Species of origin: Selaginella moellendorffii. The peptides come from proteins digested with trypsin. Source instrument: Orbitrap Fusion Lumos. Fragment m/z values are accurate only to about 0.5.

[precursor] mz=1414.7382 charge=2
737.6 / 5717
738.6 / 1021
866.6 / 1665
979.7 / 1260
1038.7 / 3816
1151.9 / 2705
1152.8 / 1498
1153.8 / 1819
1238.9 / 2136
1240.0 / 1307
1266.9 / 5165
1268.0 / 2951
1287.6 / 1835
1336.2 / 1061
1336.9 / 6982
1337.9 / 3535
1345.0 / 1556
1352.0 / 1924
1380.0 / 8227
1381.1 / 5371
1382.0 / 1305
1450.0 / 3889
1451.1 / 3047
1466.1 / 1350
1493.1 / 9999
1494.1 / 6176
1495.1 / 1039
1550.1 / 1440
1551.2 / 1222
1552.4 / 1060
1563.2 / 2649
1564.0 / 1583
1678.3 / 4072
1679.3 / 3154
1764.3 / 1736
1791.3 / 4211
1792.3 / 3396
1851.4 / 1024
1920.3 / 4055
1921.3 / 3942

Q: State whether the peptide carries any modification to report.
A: Yes. Reportable: acetylation on the N-terminus.

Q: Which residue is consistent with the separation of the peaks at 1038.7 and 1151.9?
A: Gap: 113.2 | Match: leucine or isoleucine (L/I) | Residue mass: 113.1

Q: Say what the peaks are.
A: 1493.1 -> b13; 1380.0 -> b12; 1336.9 -> y11; 1494.1 -> b13 13C; 737.6 -> b6; 1381.1 -> b12 13C; 1266.9 -> b11; 1791.3 -> b16; 1678.3 -> b15; 1920.3 -> b17; 1921.3 -> b17 13C; 1450.0 -> y12; 1038.7 -> y8; 1337.9 -> y11 13C; 1792.3 -> b16 13C; 1679.3 -> b15 13C; 1451.1 -> y12 13C; 1268.0 -> b11 13C; 1151.9 -> y9; 1563.2 -> y13; 1238.9 -> a11; 1352.0 -> a12; 1287.6 -> y22(2+); 1153.8 -> b10; 866.6 -> b7; 1564.0 -> y13 13C; 1152.8 -> y9 13C; 1550.1 -> b14; 979.7 -> b8; 1551.2 -> b14 13C; 738.6 -> b6 13C

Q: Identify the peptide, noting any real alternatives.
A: (ac)-VNIRPDEISSIILGQIEQYDQEVK
Certainty: 99%

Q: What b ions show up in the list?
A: b6, b7, b8, b10, b11, b12, b13, b14, b15, b16 and b17.

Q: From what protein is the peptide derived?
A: ATP synthase subunit alpha (atpA, C7B2E9), residues 2 to 25.

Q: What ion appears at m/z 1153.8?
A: The signal at m/z 1153.8 corresponds to b10, namely the first 10 residues (VNIRPDEISS), charge 1+.